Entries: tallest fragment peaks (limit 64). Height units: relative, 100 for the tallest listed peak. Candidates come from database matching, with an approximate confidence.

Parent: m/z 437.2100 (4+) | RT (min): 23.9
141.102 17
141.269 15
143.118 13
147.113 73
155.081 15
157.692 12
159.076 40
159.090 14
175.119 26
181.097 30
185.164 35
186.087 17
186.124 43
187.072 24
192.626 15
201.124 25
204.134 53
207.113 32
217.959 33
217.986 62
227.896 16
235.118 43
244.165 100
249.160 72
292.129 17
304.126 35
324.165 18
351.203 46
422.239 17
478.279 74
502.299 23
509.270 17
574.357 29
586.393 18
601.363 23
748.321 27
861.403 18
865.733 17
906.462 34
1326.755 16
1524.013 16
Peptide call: QFNHTHIC[Carbamidomethyl]AGASAFGK (prob. 90%)
Elemental formula: C76H112N24O22S
Calculated monoisotopic mass: 1744.8104 Da
Precursor mass error: +0.3 ppm
Explained intensity: 23%
Cleavages seen: 5 of 15
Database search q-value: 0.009
Precursor neutral mass: 1744.811 Da
Ions assigned: 147.113 -> y1 | 204.134 -> y2 | 351.203 -> y3 | 422.239 -> y4 | 509.270 -> y5 | 186.124 -> y2-H2O | 748.321 -> b6-NH3 | 861.403 -> b7-NH3

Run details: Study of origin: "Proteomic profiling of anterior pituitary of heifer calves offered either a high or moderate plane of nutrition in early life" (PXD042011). Source organism: Bos taurus. The sample: material: anterior pituitary; time: 21 weeks of age. Digested with trypsin. Fragment spectra were generated by HCD and measured on Q Exactive HF.